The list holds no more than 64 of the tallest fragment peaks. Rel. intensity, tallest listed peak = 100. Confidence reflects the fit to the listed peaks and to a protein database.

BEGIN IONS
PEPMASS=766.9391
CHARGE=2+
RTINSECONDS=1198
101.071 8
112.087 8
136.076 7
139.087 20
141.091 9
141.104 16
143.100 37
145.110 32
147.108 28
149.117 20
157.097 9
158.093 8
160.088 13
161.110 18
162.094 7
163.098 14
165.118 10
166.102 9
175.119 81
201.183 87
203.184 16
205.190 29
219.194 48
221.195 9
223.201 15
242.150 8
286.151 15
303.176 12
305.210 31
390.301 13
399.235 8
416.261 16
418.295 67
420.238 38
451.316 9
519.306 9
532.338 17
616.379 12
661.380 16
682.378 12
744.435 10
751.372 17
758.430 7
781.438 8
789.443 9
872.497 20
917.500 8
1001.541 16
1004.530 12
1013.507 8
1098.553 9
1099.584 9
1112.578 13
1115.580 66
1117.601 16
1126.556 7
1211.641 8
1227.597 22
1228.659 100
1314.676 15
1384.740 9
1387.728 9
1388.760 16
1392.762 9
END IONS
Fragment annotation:
Q immonium	101.071
R-NH3 immonium	112.087
y1-NH3	158.093
y1	175.119
y2-NH3	286.151
y2	303.176
intact tag	305.210
a1	390.301
y3-NH3	399.235
y3	416.261
b1	418.295
b2	532.338
y5	616.379
b3	661.380
y6	744.435
precursor-NH3 2+	758.430
b4	789.443
y7	872.497
b5	917.500
y8	1001.541
b6	1004.530
y9-NH3	1098.553
y9	1115.580
b7	1117.601
Matches: {"(+304.21)-LNEQQSILQR": "confident"}
Calculated mass: 1531.8625 Da
Error: +0.7 ppm
Matched intensity: 38%
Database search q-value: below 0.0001
Neutral mass: 1531.864 Da

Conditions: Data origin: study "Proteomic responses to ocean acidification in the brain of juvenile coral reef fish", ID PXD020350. The sample is from Acanthochromis polyacanthus. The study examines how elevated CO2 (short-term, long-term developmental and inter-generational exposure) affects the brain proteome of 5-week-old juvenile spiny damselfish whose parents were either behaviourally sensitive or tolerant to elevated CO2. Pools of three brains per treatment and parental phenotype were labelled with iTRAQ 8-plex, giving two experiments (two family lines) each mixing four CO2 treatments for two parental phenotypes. Sample conditions: material: whole brain; time: juvenile, 5 weeks old; extract: protein, tryptic peptides, SCX fractionated; mixed channels: control and elevated CO2 (short-term, long-term, inter-generational) for sensitive and tolerant parental phenotypes. The protein sample was treated with trypsin for digestion. The instrument used was Q Exactive HF.